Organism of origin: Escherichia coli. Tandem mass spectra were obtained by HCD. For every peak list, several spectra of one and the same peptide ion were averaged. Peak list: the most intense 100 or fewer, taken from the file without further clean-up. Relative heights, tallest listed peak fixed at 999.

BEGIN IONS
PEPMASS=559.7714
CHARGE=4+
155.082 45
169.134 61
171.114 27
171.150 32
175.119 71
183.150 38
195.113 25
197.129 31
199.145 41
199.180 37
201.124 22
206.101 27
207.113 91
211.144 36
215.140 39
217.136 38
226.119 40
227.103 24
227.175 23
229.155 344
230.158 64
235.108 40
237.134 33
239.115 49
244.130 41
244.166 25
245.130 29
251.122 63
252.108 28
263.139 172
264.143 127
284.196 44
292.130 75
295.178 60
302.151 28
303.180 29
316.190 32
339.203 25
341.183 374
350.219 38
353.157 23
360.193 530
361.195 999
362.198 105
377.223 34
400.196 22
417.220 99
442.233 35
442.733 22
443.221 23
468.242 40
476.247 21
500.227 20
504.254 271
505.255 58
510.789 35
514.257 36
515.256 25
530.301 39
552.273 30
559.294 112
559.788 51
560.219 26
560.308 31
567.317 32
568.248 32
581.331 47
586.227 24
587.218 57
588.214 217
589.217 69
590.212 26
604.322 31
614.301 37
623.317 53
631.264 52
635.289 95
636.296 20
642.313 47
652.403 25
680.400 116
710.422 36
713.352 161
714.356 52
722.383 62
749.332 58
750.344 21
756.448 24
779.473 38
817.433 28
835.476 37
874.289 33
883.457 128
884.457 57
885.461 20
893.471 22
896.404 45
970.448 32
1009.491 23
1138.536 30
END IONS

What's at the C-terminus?
Residue: arginine (R).

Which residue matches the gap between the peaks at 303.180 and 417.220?
Peak-to-peak difference 114.040; matches asparagine (N), residue mass 114.043.

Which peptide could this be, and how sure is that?
MFTHNPELKEIFNMSNQR
ID confidence: very strong

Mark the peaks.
{"504.254": "y4", "417.220": "y3", "635.289": "y5", "175.119": "y1", "251.122": "a2", "505.255": "y4 iso1", "749.332": "y6", "631.264": "b5", "896.404": "y7", "614.301": "b10^2+", "970.448": "b8", "1138.536": "y9", "303.180": "y2", "1009.491": "y8", "400.196": "y3-NH3", "750.344": "y6 iso1", "636.296": "y5 iso1"}

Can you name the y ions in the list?
y1, y2, y3, y4, y5, y6, y7, y8 and y9.

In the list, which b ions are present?
b5, b8 and b10.

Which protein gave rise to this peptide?
Flavohemoprotein (hmp, P24232), residues 32 to 49.